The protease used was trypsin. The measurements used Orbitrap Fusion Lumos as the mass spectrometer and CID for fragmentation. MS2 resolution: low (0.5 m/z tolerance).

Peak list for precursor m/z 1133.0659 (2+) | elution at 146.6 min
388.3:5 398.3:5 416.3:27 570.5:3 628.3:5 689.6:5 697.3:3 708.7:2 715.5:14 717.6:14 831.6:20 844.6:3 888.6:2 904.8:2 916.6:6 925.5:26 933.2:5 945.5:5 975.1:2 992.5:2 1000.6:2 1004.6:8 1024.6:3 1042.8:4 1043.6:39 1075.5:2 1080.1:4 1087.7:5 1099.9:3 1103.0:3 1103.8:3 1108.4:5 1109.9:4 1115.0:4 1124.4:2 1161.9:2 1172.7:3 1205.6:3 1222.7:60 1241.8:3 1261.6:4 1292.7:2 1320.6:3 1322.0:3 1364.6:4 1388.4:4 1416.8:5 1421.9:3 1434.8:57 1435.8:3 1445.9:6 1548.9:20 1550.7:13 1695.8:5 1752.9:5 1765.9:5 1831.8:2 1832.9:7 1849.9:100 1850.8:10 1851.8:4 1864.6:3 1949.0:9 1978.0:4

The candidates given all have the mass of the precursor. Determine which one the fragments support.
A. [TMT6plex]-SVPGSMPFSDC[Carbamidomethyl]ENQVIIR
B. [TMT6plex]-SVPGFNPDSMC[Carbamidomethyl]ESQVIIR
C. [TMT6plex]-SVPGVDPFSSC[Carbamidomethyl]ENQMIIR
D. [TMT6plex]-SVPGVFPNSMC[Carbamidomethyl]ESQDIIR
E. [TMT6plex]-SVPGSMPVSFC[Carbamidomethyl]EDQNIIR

B = [TMT6plex]-SVPGFNPDSMC[Carbamidomethyl]ESQVIIR.

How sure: confident, 99%
Labelled peaks:
628.3 y5
715.5 y6
844.6 y7
1004.6 y8
1222.7 y10
1434.8 y12
1548.9 y13
1695.8 y14
1752.9 y15
1849.9 y16
925.5 y16^2+
1949.0 y17
975.1 y17^2+
416.3 b2
570.5 b4
717.6 b5
831.6 b6
1043.6 b8
1261.6 b10
1550.7 b12
1765.9 b14
1978.0 b16
1205.6 y10-NH3
1320.6 y11-NH3
1416.8 y12-H2O
1831.8 y16-H2O
1832.9 y16-NH3
398.3 b2-H2O
388.3 a2
689.6 a5
1435.8 y12 isotope
1850.8 y16 isotope